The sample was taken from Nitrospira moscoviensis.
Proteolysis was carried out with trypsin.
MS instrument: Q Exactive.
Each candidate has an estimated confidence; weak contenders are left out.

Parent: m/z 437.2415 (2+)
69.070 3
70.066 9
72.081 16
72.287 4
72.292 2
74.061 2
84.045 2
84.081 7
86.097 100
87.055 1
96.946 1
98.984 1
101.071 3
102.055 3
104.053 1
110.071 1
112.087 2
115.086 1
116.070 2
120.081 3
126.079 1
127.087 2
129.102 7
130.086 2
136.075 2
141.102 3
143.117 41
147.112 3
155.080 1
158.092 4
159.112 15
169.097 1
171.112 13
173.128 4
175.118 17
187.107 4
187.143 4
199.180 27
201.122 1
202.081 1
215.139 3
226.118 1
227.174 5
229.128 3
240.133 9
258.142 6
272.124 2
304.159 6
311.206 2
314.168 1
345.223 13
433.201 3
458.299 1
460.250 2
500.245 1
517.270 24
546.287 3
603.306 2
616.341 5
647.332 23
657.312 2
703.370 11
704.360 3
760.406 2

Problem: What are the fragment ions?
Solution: y1 = 175.118 | y3 = 345.223 | y4 = 460.250 | y5 = 517.270 | y6 = 616.341 | y7 = 703.370 | b2 = 171.112 | b3 = 258.142 | y1-NH3 = 158.092 | y2-NH3 = 229.128 | y5-NH3 = 500.245 | b3-H2O = 240.133 | a2 = 143.117 | internal SV-CO = 159.112 | internal SV-H2O = 169.097 | internal LS-CO = 173.128 | internal SV = 187.107 | internal LS = 201.122 | internal VGD = 272.124 | V immonium = 72.081 | L/I immonium = 86.097 | R-NH3 immonium = 112.087

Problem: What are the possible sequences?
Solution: GLSVGDVAR
Probability: 99%

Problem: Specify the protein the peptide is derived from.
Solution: Putative Hydrolase with N-terminal DNA-binding domain (NITMOv2_4601, A0A0K2GJ50), residues 19 to 27.

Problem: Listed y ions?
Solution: y1, y3, y4, y5, y6 and y7.

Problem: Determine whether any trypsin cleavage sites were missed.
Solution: No.

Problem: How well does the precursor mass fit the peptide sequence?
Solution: The deviation from the calculated m/z of 437.2431 is -3.6 ppm.